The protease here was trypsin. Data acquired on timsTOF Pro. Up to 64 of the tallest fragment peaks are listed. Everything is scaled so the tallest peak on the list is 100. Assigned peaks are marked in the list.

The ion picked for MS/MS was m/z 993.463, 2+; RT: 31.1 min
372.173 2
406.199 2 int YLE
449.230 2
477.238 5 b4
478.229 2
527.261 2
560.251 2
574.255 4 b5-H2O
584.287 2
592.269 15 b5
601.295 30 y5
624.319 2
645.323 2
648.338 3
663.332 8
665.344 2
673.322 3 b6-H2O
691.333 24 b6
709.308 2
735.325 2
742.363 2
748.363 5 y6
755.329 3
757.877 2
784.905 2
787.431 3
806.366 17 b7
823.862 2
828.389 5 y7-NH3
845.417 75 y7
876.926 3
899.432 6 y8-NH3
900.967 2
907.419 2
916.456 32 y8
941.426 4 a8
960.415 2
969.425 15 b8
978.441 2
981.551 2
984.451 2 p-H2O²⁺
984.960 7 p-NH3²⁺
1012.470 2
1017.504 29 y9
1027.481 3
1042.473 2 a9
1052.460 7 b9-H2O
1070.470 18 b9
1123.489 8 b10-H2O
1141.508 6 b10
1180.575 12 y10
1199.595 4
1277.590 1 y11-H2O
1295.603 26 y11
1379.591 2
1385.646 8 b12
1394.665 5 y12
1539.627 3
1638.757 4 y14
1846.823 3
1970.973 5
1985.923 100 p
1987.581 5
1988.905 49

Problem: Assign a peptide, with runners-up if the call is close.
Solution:
1) AYLEDVDYTAPFPNENK (99%)

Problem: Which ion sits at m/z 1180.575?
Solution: At m/z 1180.575: y10, corresponding to the last 10 residues (YTAPFPNENK), charge 1+.